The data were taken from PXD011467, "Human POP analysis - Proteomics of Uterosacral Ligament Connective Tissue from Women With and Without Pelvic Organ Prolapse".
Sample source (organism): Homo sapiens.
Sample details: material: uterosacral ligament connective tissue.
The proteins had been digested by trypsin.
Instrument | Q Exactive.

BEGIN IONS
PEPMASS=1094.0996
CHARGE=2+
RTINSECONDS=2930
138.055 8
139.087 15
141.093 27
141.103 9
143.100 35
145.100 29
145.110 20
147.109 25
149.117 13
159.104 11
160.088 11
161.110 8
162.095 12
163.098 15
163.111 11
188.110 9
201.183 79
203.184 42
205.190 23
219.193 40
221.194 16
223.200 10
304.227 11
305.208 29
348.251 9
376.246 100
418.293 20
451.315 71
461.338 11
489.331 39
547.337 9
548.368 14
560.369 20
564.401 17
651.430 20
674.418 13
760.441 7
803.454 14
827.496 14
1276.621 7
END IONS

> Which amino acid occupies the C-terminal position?
Lysine, written K.

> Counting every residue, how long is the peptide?
Number of residues: 14.

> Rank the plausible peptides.
[iTRAQ8plex]-AIANEC[Carbamidomethyl]QANFISIK[iTRAQ8plex]
Match confidence: very strong, 99%
Lower-ranked matches: none

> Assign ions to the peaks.
mz,ion
348.251,a1
376.246,b1
451.315,y1
461.338,a2
489.331,b2
560.369,b3
564.401,y2
651.430,y3
674.418,b4
803.454,b5
1276.621,b9

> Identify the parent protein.
Transitional endoplasmic reticulum ATPase (VCP, P55072), residues 530 to 543.